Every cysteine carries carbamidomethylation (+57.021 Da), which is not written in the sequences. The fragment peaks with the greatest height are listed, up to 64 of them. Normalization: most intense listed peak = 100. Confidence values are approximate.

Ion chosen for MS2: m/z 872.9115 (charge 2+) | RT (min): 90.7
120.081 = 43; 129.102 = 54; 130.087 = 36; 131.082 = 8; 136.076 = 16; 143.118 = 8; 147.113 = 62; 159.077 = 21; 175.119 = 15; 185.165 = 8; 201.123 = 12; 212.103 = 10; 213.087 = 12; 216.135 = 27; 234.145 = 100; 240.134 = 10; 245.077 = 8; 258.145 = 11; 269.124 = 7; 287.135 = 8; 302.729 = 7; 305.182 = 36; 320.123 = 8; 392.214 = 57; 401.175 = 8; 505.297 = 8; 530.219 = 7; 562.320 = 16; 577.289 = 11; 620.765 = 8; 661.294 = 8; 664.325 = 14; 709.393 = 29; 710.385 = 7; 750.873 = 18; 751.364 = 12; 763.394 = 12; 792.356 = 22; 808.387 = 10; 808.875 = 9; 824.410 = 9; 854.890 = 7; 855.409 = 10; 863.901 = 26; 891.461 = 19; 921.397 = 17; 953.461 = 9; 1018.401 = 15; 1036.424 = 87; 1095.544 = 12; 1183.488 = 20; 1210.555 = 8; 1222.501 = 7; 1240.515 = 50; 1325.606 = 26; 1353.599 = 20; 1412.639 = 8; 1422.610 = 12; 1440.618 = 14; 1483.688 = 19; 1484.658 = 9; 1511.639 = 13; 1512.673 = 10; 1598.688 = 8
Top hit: EDREYVEDFGLSASK
Chance of being right: 0.99
PTMs: none | Monoisotopic mass: 1743.7952 Da | Error: +7.6 ppm | Bond coverage: 13 of 14 | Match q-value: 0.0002
Ion assignments: y1 +K 147.113; y2 +S 234.145; y3 +A 305.182; y4 +S 392.214; y5 +L 505.297; y6 +G 562.320; y7 +F 709.393; y8 +D 824.410; y9 +E 953.461; y13 2+ 750.873; y14 2+ +D 808.387; b2 +ED 245.077; b3 +R 401.175; b4 +E 530.219; b6 +YV 792.356; b7 +E 921.397; b8 +D 1036.424; b9 +F 1183.488; b10 +G 1240.515; b10 2+ 620.765; b11 +L 1353.599; b12 +S 1440.618; b14 +AS 1598.688; y1-H2O 129.102; y1-NH3 130.087; y2-H2O 216.135; y13-NH3 1483.688; b8-H2O 1018.401; b10-H2O 1222.501; b12-H2O 1422.610; a11 1325.606; a12 1412.639; p-H2O 2+ 863.901; int SA-CO 131.082; int SA 159.077; int LS 201.123; int GLS-H2O 240.134; int GLS 258.145; int DFG 320.123; immonium F 120.081; immonium Y 136.076

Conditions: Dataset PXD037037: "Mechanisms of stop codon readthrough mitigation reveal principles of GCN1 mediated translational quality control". Species in the dataset: Caenorhabditis elegans and Homo sapiens. Proteolytic enzyme: trypsin. How were the spectra acquired? On Q Exactive HF, using HCD.